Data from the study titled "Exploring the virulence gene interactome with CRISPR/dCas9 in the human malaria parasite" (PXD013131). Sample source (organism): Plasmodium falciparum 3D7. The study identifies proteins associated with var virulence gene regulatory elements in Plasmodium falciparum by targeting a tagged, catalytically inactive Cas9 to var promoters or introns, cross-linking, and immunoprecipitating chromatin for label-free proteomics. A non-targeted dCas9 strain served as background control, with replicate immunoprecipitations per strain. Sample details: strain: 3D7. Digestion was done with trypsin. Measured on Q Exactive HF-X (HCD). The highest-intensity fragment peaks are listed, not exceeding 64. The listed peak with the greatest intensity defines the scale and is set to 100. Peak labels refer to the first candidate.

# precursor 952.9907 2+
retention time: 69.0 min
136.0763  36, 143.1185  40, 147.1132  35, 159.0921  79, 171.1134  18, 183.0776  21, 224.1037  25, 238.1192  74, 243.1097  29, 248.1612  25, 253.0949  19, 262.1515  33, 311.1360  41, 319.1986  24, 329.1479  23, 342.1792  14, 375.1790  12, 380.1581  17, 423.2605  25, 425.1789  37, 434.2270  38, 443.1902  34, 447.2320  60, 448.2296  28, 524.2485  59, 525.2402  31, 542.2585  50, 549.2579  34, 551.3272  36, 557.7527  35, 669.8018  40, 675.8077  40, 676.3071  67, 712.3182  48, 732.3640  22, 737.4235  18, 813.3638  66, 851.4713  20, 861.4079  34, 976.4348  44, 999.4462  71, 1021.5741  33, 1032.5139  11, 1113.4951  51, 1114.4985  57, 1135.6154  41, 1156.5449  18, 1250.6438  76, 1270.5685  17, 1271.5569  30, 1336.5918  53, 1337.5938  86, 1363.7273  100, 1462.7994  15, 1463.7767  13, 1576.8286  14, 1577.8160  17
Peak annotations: y12 1363.7273; y11 1250.6438; b5-H2O 524.2485; b5 542.2585; y10 1135.6154; b3-H2O 311.1360; b4-H2O 425.1789; y4 551.3272; immonium Y 136.0763; y1 147.1132; b4 443.1902; y9 1021.5741; y3 423.2605; b3 329.1479; b2-H2O 183.0776; y7 851.4713; y6 737.4235; y13 1462.7994; internal QNV 342.1792; y14 1576.8286
Call: EAQNVIDNGLNSVQYLK
Chance of being right: 0.99
Not ruled out: none found
Elemental formula: C82H133N23O29
Calculated monoisotopic mass: 1903.9640 Da
Matched intensity: 34%
Protein match: Rhoptry neck protein 5 (PF3D7_0817700, C0H4V4)
Residues: 835-851
Taxon: Plasmodium falciparum
Neutral mass: 1903.967 Da
Order taken from the database: E1-Q3, G9-L10, S12-V13, Y15-L16